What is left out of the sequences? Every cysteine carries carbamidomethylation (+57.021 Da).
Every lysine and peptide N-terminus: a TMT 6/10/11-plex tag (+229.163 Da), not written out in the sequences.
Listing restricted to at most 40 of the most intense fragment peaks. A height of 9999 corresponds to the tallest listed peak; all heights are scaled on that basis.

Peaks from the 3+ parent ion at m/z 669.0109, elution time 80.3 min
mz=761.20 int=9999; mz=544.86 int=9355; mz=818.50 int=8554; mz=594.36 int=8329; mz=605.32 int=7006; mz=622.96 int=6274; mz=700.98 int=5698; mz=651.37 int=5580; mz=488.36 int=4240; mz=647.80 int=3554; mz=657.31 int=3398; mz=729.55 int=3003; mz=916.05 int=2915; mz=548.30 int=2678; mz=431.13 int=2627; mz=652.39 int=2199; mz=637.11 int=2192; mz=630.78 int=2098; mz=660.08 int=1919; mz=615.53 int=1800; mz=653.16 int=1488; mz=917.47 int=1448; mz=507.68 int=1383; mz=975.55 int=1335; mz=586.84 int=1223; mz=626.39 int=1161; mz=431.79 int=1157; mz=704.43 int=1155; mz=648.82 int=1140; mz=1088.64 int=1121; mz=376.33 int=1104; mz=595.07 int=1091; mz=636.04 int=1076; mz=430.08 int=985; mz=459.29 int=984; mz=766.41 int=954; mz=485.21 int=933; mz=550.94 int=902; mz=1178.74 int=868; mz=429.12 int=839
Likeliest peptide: CGSQEALIVGGVGCNVR (confidence 0.90)
Modified residues: only the fixed ones
Calculated monoisotopic mass: 2004.0084 Da
Mass error: +1.2 ppm
Explained intensity: 61%
Bond coverage: 9 of 16
Source protein: tRNA N6-adenosine threonylcarbamoyltransferase (OSGEP, Q9NPF4)
Residues: 252-268
Observed mass: 2004.011 Da
Peptide ends: one end was not made by the enzyme
Fragment annotation: 544.86 [b8²⁺]; 818.50 [y8]; 594.36 [b9²⁺]; 605.32 [y5]; 622.96 [b10²⁺]; 700.98 [b12²⁺]; 651.37 [b11²⁺]; 488.36 [b7²⁺]; 729.55 [b13²⁺]; 916.05 [b16²⁺]; 548.30 [y4]; 917.47 [y9]; 975.55 [b7]; 431.79 [b6²⁺]; 704.43 [y6]; 1088.64 [b8]; 459.29 [y9²⁺]

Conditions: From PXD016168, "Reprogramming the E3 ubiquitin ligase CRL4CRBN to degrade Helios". Sample species: Homo sapiens. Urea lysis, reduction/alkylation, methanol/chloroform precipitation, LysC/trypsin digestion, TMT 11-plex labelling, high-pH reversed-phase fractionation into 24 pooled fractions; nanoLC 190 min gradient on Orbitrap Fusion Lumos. Experimental condition: run type: fraction series; strain: Jurkat; material: cells; health: T-cell acute lymphoblastic leukemia cell line; time: 4 hours; tmt channels: vehicle (DMSO) x3, ALV1 1 µM, ALV2 1 µM; fraction: 8. The protease here was trypsin. Mass spectrometer: Orbitrap Fusion Lumos. Fragmentation method: CID. Fragments were measured at unit resolution, so match them within 0.5 m/z.